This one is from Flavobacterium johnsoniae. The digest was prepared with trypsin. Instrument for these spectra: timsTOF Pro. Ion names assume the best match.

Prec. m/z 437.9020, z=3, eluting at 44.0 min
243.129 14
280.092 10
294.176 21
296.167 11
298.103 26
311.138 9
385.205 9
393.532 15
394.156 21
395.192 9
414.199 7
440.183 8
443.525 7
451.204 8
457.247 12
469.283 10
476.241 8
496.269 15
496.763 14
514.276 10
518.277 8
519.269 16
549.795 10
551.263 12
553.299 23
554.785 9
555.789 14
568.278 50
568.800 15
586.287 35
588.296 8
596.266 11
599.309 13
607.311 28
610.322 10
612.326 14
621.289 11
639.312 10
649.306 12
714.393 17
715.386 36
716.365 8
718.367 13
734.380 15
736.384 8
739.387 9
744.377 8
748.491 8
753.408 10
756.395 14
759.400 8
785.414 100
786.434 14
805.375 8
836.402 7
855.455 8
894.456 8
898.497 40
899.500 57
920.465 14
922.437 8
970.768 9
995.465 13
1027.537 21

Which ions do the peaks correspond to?
- 294.176: y2
- 385.205: internal AEIA
- 414.199: b4
- 440.183: internal EYF
- 457.247: y3
- 514.276: y8++
- 549.795: y9++
- 568.278: y4-H2O
- 586.287: y4
- 714.393: y5
- 785.414: y6
- 855.455: b8
- 898.497: y7
- 1027.537: y8

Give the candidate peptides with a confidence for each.
VNAEIAKEYFK
Posterior probability: 0.99
Other possibilities: none

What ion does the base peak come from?
m/z 785.414 is labelled y6, which refers to the last 6 residues (AKEYFK), charge 1+.

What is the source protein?
Outer membrane protein, cobalt-zinc-cadmium efflux system (SAMN05444388_10747, A0A1M5QJG1), residues 106 to 116.